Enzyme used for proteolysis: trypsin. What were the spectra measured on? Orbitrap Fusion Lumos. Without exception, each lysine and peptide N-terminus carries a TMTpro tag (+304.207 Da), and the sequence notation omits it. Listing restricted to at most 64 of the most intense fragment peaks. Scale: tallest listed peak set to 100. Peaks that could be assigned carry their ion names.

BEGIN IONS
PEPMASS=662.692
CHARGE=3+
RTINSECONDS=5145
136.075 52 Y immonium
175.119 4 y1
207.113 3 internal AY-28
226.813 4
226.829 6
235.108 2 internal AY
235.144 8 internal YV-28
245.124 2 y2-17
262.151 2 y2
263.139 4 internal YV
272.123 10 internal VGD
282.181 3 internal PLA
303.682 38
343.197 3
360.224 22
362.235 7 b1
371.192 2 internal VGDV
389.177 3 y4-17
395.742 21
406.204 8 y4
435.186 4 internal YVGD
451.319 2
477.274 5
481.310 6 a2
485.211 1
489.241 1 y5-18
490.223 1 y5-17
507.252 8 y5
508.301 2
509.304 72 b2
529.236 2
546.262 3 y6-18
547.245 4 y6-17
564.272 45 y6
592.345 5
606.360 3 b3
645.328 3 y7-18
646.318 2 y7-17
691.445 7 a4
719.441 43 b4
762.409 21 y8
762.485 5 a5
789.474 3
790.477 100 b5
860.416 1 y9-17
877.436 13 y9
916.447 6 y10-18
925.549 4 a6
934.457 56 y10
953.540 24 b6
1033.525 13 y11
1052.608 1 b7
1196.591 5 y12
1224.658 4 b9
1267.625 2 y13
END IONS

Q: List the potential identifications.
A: {"GFPLAYVGDVVGTGSSR": 0.99}